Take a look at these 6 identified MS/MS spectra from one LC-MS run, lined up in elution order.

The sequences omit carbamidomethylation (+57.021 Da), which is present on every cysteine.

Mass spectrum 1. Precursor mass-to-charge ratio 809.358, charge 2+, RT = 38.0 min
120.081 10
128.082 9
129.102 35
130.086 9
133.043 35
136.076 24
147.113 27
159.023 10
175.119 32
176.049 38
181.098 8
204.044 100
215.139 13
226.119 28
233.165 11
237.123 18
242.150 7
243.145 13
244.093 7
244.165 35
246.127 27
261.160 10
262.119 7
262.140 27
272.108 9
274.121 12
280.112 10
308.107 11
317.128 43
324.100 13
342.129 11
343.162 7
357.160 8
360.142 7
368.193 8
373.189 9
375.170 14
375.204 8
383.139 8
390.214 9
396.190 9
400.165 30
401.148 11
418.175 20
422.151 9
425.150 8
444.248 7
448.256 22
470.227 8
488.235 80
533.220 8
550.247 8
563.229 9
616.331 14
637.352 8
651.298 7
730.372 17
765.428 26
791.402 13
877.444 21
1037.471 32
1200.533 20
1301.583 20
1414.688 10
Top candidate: (+43.01)-CLTYCFNKPEDK
ID confidence: confident
Ion assignments: 120.08 = imm F, 129.10 = y1-H2O+, 130.09 = y1-NH3+, 133.04 = imm C(cam), 136.08 = imm Y, 147.11 = y1+, 176.05 = a1+, 204.04 = b1+, 215.14 = internal LT, 243.15 = internal NK, 262.12 = internal FN, 262.14 = y2+, 280.11 = internal CF-CO, 308.11 = internal CF, 317.13 = b2+, 324.10 = internal YC, 342.13 = internal PED, 390.21 = internal FNK, 400.17 = b3-H2O+, 418.18 = b3+, 422.15 = internal CFN, 425.15 = internal TYC, 470.23 = y4-H2O+, 488.24 = y4+, 550.25 = internal CFNK, 563.23 = b4-H2O+, 616.33 = y5+, 651.30 = y10++, 730.37 = y6+, 877.44 = y7+, 1037.47 = y8+, 1200.53 = y9+, 1301.58 = y10+

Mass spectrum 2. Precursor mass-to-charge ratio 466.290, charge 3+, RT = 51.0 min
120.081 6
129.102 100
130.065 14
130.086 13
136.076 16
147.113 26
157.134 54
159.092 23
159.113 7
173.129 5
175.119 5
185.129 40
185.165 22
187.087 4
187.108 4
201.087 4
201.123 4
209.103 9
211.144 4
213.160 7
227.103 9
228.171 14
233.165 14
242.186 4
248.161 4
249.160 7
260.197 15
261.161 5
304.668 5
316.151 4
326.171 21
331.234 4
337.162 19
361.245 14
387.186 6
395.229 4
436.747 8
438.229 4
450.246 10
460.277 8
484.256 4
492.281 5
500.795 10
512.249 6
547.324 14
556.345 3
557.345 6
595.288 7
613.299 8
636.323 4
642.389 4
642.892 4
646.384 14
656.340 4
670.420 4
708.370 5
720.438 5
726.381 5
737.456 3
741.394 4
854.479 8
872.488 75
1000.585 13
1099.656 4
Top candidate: LALVKPEVWTLK
ID confidence: confident
Ion assignments: 129.10 = y1-H2O+, 130.09 = y1-NH3+, 147.11 = y1+, 157.13 = a2+, 159.09 = imm W, 185.13 = b2+, 185.17 = internal LV-CO, 213.16 = internal LV, 227.10 = internal PE, 228.17 = internal VK, 242.19 = y2-H2O+, 260.20 = y2+, 326.17 = internal PEV, 361.25 = y3+, 436.75 = y7++, 492.28 = y8-NH3++, 500.80 = y8++, 512.25 = internal PEVW, 547.32 = y4+, 613.30 = internal PEVWT, 642.39 = y11++, 642.89 = y11++ isotope, 726.38 = internal PEVWTL, 854.48 = y7-H2O+, 872.49 = y7+, 1000.59 = y8+, 1099.66 = y9+

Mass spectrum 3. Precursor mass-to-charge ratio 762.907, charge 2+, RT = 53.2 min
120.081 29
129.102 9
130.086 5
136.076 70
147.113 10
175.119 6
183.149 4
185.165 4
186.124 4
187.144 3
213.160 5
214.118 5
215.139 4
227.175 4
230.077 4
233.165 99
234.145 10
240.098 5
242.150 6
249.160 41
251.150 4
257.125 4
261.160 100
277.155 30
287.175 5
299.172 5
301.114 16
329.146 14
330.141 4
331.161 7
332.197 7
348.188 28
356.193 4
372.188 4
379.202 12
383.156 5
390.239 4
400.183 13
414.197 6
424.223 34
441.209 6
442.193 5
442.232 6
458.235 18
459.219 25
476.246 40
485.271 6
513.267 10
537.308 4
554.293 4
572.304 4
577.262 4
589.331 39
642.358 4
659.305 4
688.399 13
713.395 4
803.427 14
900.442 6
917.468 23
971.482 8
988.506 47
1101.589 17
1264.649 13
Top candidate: FLYLANDVIQNSK
ID confidence: confident
Ion assignments: 120.08 = imm F, 129.10 = y1-H2O+, 130.09 = y1-NH3+, 136.08 = imm Y, 147.11 = y1+, 185.17 = internal VI-CO, 213.16 = internal VI, 230.08 = internal ND, 233.17 = a2+, 234.15 = y2+, 242.15 = internal IQ, 249.16 = internal LY-CO, 261.16 = b2+, 277.16 = internal LY, 299.17 = internal LAN, 301.11 = internal AND, 329.15 = internal NDV, 330.14 = internal QNS, 331.16 = y3-NH3+, 348.19 = y3+, 356.19 = internal IQN, 390.24 = internal LYL, 400.18 = internal ANDV, 414.20 = internal LAND, 424.22 = b3+, 442.23 = internal NDVI, 458.24 = y4-H2O+, 459.22 = y4-NH3+, 476.25 = y4+, 537.31 = b4+, 572.30 = y5-NH3+, 589.33 = y5+, 688.40 = y6+, 803.43 = y7+, 900.44 = y8-NH3+, 917.47 = y8+, 971.48 = y9-NH3+, 988.51 = y9+, 1101.59 = y10+, 1264.65 = y11+

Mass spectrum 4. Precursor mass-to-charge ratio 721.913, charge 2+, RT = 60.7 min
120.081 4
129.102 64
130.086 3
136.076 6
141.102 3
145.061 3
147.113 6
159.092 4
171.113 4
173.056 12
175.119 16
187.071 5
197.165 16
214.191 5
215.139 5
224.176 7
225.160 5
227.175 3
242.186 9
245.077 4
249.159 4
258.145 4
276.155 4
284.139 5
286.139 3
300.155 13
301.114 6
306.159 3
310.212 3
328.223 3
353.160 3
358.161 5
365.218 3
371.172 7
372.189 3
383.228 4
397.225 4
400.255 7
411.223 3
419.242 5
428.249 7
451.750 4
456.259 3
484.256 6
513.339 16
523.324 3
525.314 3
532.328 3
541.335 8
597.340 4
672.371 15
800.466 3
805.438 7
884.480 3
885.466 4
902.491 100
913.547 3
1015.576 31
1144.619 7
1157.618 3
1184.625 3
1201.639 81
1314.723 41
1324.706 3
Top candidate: KLGELPSWILMR
ID confidence: confident
Ion assignments: 159.09 = imm W, 171.11 = internal LG, 175.12 = y1+, 187.07 = internal GE, 214.19 = a2+, 224.18 = b2-H2O+, 225.16 = b2-NH3+, 227.18 = internal IL, 242.19 = b2+, 300.16 = internal LGE, 306.16 = y2+, 353.16 = internal PSW-H2O, 371.17 = internal PSW, 400.26 = a4+, 411.22 = b4-NH3+, 419.24 = y3+, 428.25 = b4+, 451.75 = y7++, 484.26 = internal LPSW, 513.34 = a5+, 523.32 = b5-H2O+, 532.33 = y4+, 541.34 = b5+, 597.34 = internal PSWIL, 805.44 = y6+, 884.48 = y7-H2O+, 885.47 = y7-NH3+, 902.49 = y7+, 1015.58 = y8+, 1144.62 = y9+, 1201.64 = y10+, 1314.72 = y11+

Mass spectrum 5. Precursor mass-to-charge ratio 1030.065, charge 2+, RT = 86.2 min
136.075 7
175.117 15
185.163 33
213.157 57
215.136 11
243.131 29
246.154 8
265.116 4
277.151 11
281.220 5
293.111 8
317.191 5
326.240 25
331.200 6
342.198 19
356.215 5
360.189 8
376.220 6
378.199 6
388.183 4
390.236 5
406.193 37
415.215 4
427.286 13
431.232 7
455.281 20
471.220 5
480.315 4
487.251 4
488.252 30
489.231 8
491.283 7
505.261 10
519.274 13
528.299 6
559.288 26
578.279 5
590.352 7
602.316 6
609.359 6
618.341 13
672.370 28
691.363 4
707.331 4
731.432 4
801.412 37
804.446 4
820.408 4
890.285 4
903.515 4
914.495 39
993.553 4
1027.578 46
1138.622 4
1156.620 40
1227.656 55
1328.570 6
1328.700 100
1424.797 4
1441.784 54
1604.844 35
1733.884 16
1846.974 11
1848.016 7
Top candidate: (+42.01)-AVLEYLTAEILELAGNAAR
ID confidence: probable
Ion assignments: 136.08 = imm Y, 175.12 = y1+, 185.16 = internal VL-CO, 213.16 = internal VL, 215.14 = internal LT, 243.13 = internal LE, 246.15 = y2+, 265.12 = internal EY-CO, 277.15 = internal YL, 293.11 = internal EY, 317.19 = y3+, 342.20 = internal VLE, 356.22 = internal EIL, 360.19 = internal YLT-H2O, 378.20 = internal YLT, 388.18 = internal LEY-H2O, 406.19 = internal LEY, 415.22 = internal LTAE, 431.23 = y4+, 488.25 = y5+, 505.26 = internal VLEY, 519.27 = internal LEYL, 559.29 = y6+, 672.37 = y7+, 801.41 = y8+, 914.50 = y9+, 1027.58 = y10+, 1156.62 = y11+, 1227.66 = y12+, 1328.70 = y13+, 1441.78 = y14+, 1604.84 = y15+, 1733.88 = y16+, 1846.97 = y17+

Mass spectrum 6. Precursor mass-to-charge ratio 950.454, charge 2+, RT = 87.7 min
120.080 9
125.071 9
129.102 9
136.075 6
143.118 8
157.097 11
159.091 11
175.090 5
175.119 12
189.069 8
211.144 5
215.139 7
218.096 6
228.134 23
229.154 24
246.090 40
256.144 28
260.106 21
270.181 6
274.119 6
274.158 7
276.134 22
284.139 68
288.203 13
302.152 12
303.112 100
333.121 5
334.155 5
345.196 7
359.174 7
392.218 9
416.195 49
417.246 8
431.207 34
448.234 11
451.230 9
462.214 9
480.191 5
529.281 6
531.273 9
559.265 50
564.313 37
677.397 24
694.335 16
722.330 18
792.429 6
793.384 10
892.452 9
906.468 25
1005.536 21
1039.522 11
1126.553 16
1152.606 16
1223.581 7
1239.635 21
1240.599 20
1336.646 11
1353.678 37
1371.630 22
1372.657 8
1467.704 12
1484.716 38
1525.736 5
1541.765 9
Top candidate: (+43.01)-AMGIMNSFVNDIFERI
ID confidence: probable
Ion assignments: 120.08 = imm F, 189.07 = internal MG, 218.10 = a2+, 246.09 = b2+, 288.20 = y2+, 302.15 = internal MGI, 303.11 = b3+, 333.12 = internal MNS, 359.17 = internal IMN, 416.20 = b4+, 417.25 = y3+, 480.19 = internal MNSF, 564.31 = y4+, 677.40 = y5+, 792.43 = y6+, 906.47 = y7+, 1005.54 = y8+, 1152.61 = y9+, 1239.64 = y10+, 1336.65 = y11-NH3+, 1353.68 = y11+, 1467.70 = y12-NH3+, 1484.72 = y12+

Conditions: The biological material was derived from Homo sapiens. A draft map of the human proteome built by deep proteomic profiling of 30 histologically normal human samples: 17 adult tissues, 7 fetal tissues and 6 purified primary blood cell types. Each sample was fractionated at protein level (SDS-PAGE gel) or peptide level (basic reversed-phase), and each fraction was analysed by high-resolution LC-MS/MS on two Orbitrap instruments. Recorded for this sample: clinical group: histologically normal; time: adult; material: monocytes; extract: basic reversed-phase peptide fractionation; method: basic reversed-phase fractionation, LTQ Orbitrap Elite; fraction: 06. Fragmentation was carried out by HCD.